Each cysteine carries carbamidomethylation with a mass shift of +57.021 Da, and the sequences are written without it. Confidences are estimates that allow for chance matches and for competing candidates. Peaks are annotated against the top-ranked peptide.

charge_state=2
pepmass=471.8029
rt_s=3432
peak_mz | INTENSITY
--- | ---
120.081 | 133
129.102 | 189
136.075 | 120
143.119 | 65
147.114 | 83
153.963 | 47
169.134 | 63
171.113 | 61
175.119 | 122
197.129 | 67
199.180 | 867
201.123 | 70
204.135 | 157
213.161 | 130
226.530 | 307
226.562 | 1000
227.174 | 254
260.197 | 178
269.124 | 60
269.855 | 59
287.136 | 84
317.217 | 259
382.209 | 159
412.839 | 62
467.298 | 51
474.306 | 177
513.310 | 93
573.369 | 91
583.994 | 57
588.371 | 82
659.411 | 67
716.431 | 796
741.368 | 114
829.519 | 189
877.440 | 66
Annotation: 147.114 is y1, 204.135 is y2, 317.217 is y3, 588.371 is y6, 659.411 is y7, 716.431 is y8, 829.519 is y9, 227.174 is b2, 513.310 is b6, 129.102 is y1-H2O, 199.180 is a2, 143.119 is internal LG-CO, 171.113 is internal LG, 201.123 is internal SI, 287.136 is internal GAAS
Peptide call: ILGAASILGK, probability 0.99
Modifications: none
Formula: C43H79N11O12
Precursor mass error: +0.3 ppm
Matched intensity: 52%
Bonds covered: 8 of 9
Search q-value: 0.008
Residues the ladder does not order: A5-S6

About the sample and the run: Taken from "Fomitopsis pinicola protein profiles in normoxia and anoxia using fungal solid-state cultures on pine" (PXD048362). This sample is of Fomitopsis pinicola origin. Proteins were subjected to digestion with trypsin. Mass spectrometer: Orbitrap Exploris 480.